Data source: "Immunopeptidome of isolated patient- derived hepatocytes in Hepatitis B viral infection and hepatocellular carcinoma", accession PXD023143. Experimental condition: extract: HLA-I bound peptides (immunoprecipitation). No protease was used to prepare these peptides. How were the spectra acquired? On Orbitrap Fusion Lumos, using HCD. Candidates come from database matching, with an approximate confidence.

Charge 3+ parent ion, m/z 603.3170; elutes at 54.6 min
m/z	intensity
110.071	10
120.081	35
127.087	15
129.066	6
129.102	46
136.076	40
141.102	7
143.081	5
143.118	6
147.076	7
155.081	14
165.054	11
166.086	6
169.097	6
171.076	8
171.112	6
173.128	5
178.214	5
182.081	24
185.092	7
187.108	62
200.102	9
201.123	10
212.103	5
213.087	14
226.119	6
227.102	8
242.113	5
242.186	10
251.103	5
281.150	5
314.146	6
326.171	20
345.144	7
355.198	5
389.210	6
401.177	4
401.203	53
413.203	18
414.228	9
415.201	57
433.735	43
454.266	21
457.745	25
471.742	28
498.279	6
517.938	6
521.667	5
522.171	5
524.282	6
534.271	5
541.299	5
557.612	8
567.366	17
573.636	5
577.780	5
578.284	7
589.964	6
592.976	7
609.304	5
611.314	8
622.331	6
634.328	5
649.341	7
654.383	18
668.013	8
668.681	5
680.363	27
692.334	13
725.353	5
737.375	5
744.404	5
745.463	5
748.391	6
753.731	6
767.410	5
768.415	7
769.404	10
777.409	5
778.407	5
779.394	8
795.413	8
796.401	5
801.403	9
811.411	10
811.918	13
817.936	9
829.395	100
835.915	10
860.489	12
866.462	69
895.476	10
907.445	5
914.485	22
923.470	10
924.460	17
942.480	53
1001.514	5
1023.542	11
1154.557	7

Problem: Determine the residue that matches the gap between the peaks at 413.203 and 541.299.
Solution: A difference of 128.096 is observed; it matches lysine (K), residue mass 128.095.

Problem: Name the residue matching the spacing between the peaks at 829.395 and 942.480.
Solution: Observed difference: 113.085. Matching residue: leucine or isoleucine (L/I). Residue mass: 113.084.

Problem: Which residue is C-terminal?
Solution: A, alanine.

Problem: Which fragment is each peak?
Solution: H immonium (110.071), F immonium (120.081), a2 (147.076), y2-H2O (169.097), PD-CO internal (185.092), y2 (187.108), PD internal (213.087), PE internal (227.102), LK internal (242.186), LPD internal (326.171), KPE internal (355.198), y4 (413.203), b7^2 (415.201), y8^2 (433.735), PDLK internal (454.266), b8^2 (471.742), y5 (541.299), b10^2 (577.780), b11^2 (634.328), y6 (654.383), PDLKPE internal (680.363), b6 (692.334), y7 (769.404), a7 (801.403), b14^2 (811.411), b14^2+i (811.918), b7 (829.395), y8 (866.462), a8 (914.485), b8-H2O (924.460), b8 (942.480), b10 (1154.557)

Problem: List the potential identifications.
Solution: SSFVRDHLPDLKPEPA
Certainty: near certain
Competing matches: -

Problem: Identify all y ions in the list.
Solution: y2, y4, y5, y6, y7 and y8.

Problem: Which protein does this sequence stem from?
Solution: Peroxisomal sarcosine oxidase (PIPOX, Q9P0Z9), residues 299 to 314.